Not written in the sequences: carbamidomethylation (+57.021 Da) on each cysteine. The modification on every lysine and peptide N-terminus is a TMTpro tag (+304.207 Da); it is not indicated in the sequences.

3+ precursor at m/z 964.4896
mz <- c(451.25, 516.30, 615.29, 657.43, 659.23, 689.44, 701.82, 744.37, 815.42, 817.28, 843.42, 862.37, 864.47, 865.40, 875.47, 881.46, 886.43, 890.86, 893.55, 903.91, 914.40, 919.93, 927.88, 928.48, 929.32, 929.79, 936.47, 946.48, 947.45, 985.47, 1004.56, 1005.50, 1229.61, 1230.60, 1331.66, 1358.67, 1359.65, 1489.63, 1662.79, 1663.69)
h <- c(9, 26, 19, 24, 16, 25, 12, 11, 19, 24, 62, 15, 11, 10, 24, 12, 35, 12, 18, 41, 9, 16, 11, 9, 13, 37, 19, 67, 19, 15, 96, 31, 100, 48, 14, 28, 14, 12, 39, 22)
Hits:
1. LSAIGEEPTEAMEPFVAALDGFHR - high, 99%
Mods: only the fixed ones; Elemental formula: C123[13C]7H200N30[15N]2O40S; Error: -0.9 ppm; Bond coverage: 12 of 23; Species: Streptomyces formicae; Residues the ladder does not order: L1-I4, G5-E6, P8-E10, P14-F15, L19-D20, G21-R24
Ions assigned: 516.30 is y4, 744.37 is y6, 815.42 is y7, 886.43 is y8, 985.47 is y9, 1229.61 is y11, 615.29 is y11++, 1358.67 is y12, 1489.63 is y13, 689.44 is b4, 875.47 is b6, 1004.56 is b7, 1331.66 is b10, 701.82 is b11++, 1662.79 is b13, 1005.50 is b7 isotope, 1230.60 is y11 isotope, 1359.65 is y12 isotope, 1663.69 is b13 isotope

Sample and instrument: This one is from Streptomyces formicae. Sample conditions: material: whole-cell biomass; medium: SFM agar; time: 5 days growth. Protease used: trypsin. Mass spectrometer Orbitrap Eclipse, fragmentation CID. The fragment scans are low resolution (about ±0.5 m/z).